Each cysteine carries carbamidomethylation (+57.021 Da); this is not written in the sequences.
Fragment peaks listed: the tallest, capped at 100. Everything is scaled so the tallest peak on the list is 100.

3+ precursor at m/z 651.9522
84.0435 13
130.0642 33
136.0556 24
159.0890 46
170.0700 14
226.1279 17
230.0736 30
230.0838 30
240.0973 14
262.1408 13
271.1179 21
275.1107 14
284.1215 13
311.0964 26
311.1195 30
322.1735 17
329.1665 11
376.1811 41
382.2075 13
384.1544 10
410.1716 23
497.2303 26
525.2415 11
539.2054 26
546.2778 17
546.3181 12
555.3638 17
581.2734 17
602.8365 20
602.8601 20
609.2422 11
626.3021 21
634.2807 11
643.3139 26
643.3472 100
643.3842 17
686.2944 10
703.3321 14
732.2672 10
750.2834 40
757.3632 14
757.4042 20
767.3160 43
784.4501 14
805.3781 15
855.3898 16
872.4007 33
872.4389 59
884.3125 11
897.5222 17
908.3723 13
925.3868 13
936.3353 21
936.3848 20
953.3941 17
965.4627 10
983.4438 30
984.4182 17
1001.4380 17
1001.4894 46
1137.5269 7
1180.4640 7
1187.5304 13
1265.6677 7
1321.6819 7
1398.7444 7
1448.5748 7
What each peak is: y2 +DK (262.1408); y3 +N (376.1811); y5 +GI (546.2778); y6 +P (643.3472); y6 2+ (322.1735); y8 +DN (872.4007); y9 +E (1001.4380); y10 +W (1187.5304); b3 +YM[+15.9949]V (410.1716); b6 +ENN (767.3160); b7 +W (953.3941); y6-NH3 (626.3021); y8-NH3 (855.3898); y9-H2O (983.4438); y9-NH3 (984.4182); b6-NH3 (750.2834); a7 (925.3868); NPGI internal (382.2075); imm E-H2O (84.0435); imm W (159.0890)
Peptide: YM[+15.9949]VENNWEDNPGINDK
Est. probability: 0.99
PTMs: oxidation on M2
Precursor error: +7.0 ppm
Matched intensity: 39%
Cleavages seen: 8 of 15
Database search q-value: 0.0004
Measured neutral mass: 1952.835 Da
Residues the ladder does not order: Y1-V3, E4-N6, D9-N10, G12-I13, D15-K16

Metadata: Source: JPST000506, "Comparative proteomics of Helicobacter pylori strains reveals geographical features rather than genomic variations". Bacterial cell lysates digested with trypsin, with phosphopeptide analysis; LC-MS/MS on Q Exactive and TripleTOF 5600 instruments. Peptides were generated by digestion with trypsin.